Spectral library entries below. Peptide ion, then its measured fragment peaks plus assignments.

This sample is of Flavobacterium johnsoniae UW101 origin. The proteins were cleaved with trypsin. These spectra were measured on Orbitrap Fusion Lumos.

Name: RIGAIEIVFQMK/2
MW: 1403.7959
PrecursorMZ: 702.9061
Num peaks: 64
129.102 71 y1-H2O
130.086 23 y1-NH3
136.075 20
147.113 52 y1
165.102 10
167.082 6
171.113 11 int(IG)
175.086 21
175.119 36
178.209 7
183.149 7
204.134 25
226.119 11
242.093 8
247.145 7 int(VF)
249.160 7
255.108 7
260.104 6 int(QM)
260.143 7 y2-H2O
276.134 18 int(FQ)
278.153 42 y2
283.141 9
327.165 8
367.198 8
377.235 20 b7 2+
388.199 54 y3-H2O
389.186 17 y3-NH3
406.210 27 y3
426.770 9 b8 2+
483.343 7
519.297 13
553.280 20 y4
588.347 37
640.378 41 b6
652.347 10 y5
685.880 10
686.347 16
694.385 19
694.888 25
717.373 10
725.468 11 a7
753.461 62 b7
774.389 15
824.534 31 a8
852.530 100 b8
853.448 7
859.477 25
885.433 14
887.471 37
971.604 33 a9
972.567 50
999.598 65 b9
1000.574 51
1001.565 25
1016.218 7
1016.622 8
1099.661 32 a10
1127.657 69 b10
1174.638 11
1202.632 15
1230.702 33 y11-H2O
1258.689 27 b11
1275.734 9
1276.721 7
Est. probability: 0.99